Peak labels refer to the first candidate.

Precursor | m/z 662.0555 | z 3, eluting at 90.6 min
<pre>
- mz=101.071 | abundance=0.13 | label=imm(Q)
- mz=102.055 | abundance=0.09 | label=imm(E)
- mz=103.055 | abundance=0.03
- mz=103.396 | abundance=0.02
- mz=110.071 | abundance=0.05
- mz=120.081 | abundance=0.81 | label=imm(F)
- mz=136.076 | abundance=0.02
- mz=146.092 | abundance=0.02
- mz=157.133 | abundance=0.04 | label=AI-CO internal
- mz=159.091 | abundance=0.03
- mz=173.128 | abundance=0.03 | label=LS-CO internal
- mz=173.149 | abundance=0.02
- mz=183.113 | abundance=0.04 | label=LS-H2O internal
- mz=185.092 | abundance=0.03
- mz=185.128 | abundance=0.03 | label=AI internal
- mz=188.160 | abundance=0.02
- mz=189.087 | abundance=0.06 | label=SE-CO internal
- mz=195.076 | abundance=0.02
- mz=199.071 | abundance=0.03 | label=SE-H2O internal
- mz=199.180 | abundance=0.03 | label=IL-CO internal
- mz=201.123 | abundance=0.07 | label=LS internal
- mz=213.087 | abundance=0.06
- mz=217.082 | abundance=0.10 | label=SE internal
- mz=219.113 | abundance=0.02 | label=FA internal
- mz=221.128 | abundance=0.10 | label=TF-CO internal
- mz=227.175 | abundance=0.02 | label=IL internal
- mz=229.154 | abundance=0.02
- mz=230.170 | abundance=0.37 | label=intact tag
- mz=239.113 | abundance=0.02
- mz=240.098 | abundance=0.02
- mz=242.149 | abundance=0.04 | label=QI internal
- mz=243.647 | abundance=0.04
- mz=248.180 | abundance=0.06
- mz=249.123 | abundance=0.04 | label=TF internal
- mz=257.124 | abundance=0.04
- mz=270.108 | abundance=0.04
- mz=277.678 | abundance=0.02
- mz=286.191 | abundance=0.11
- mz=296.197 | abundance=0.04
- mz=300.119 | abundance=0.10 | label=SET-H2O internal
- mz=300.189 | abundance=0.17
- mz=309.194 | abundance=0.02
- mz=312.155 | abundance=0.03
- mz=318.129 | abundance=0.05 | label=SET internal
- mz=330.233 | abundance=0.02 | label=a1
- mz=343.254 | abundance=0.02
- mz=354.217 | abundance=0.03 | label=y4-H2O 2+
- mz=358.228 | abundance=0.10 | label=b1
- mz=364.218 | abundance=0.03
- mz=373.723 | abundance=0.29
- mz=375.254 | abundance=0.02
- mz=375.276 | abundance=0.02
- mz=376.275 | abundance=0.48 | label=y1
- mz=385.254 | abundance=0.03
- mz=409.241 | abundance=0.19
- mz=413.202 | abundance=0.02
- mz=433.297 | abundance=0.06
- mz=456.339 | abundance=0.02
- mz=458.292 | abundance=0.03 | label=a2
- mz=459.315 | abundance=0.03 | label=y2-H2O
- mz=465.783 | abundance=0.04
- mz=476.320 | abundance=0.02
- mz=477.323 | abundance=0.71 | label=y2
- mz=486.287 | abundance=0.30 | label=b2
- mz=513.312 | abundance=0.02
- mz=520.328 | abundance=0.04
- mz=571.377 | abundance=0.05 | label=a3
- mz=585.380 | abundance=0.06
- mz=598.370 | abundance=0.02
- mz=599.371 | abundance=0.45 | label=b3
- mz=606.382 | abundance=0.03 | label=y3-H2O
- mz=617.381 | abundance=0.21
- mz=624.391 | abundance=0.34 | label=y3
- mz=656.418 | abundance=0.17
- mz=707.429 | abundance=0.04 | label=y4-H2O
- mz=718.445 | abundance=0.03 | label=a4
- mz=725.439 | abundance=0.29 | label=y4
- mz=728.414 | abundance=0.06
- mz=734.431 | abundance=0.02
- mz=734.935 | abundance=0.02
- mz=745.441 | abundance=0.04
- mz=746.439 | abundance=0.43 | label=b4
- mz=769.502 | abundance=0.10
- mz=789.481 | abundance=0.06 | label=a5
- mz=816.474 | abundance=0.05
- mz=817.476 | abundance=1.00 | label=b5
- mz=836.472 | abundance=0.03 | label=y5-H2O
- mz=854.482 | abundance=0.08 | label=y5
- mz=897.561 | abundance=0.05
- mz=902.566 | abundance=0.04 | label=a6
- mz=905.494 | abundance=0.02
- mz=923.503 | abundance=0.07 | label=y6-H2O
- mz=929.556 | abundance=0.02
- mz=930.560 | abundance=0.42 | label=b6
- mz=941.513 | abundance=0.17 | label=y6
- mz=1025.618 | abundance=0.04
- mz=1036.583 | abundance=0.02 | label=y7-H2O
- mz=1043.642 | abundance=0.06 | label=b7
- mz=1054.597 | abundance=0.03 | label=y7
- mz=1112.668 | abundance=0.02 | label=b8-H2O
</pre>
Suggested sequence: (tmt)-QQIFAILSETFTK(tmt)
Reliability: very high
Modifications: a TMT 6/10/11-plex tag on the N-terminus and a TMT 6/10/11-plex tag on K13; Chemical formula: C87[13C]8H152N18[15N]2O25; Calculated mass: 1983.1447 Da; Bond coverage: 12 of 12; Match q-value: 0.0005; Neutral mass: 1983.145 Da; Order taken from the database: none

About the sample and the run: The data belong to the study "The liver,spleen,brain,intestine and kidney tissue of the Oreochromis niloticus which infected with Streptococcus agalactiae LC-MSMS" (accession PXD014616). Sampled organism(s): Oreochromis niloticus niloticus. Recorded for this sample: fraction: 10. The digest was prepared with trypsin. Data were collected with HCD fragmentation on Q Exactive.